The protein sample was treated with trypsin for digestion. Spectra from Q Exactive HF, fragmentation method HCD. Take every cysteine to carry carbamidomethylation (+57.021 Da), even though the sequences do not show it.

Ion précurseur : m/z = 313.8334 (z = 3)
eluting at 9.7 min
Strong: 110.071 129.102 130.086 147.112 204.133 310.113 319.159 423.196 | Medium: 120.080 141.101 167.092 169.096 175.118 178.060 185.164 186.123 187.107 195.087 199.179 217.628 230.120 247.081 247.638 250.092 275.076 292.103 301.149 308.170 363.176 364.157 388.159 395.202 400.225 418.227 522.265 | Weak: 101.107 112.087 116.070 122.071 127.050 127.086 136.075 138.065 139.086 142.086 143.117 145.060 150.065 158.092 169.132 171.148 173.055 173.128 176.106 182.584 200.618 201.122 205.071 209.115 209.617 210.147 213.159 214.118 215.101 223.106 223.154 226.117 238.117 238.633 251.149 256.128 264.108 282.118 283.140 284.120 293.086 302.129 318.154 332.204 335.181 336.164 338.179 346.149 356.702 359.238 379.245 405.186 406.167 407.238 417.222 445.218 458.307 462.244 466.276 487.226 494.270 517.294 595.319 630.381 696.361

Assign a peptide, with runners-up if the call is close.
DGHLVVN[Deamidated]GK
Estimated probability: 0.99

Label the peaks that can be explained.
y1 147.112
y2 204.133
y3 319.159
y4 418.227
y4²⁺ 209.617
y5 517.294
y6 630.381
b2 173.055
b3 310.113
b4 423.196
b5 522.265
y1-H2O 129.102
y1-NH3 130.086
y2-H2O 186.123
y2-NH3 187.107
y3-H2O 301.149
y3-NH3 302.129
b3-H2O 292.103
b4-H2O 405.186
a2 145.060
a3 282.118
a4 395.202
a5 494.270
int. GH-CO 167.092
int. LV-CO 185.164
int. GH 195.087
int. LV 213.159
int. VN[Deamidated] 215.101
int. HL-CO 223.154
int. HL 251.149
int. GHL 308.170
int. GHLV 407.238
immonium K 101.107
immonium H 110.071

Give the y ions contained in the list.
y1, y2, y3, y4, y5 and y6.

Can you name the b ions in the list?
b2, b3, b4 and b5.